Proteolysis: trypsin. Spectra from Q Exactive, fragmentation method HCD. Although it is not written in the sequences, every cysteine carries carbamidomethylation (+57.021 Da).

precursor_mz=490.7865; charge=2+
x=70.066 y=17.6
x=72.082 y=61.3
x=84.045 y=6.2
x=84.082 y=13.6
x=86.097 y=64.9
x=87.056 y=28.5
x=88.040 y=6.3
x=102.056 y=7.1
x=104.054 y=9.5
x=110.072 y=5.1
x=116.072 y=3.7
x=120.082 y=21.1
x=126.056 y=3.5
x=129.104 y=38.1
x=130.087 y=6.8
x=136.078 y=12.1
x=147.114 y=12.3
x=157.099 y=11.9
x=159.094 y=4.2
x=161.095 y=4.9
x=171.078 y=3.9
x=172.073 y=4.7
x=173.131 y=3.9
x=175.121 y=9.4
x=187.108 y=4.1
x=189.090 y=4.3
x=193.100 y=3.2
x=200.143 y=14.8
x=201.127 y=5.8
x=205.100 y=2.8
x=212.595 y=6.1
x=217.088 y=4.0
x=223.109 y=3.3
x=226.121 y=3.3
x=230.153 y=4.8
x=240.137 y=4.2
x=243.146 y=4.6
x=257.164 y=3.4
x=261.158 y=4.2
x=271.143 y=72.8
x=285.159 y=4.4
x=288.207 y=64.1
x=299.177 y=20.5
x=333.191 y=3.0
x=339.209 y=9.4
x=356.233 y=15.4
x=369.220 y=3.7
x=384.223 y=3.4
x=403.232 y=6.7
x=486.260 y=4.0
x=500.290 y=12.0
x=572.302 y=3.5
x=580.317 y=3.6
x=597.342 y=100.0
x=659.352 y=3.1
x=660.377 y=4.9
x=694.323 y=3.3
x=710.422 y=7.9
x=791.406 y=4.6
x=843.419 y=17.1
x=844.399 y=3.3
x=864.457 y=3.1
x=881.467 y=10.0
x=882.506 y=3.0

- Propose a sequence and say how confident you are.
  VGNLPPDIR
Reliability: confident
Lower-ranked matches: none in contention

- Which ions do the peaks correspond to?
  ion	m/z
y1 +R	175.121
y2 +I	288.207
y3 +D	403.232
y4 +P	500.290
y5 +P	597.342
y5 2+	299.177
y6 +L	710.422
b2 +VG	157.099
b3 +N	271.143
b4 +L	384.223
y5-NH3	580.317
y8-NH3	864.457
a2	129.104
a3	243.146
a4	356.233
internal GN	172.073
internal GNL	285.159
imm P	70.066
imm V	72.082
imm L/I	86.097
imm N	87.056
imm D	88.040

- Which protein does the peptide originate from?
  Serine/arginine-rich splicing factor 1 (SRSF1, Q07955), residues 20 to 28.

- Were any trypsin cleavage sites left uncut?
  There are none.

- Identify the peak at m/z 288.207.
  m/z 288.207 is y2: the last 2 residues (IR), charge 1+.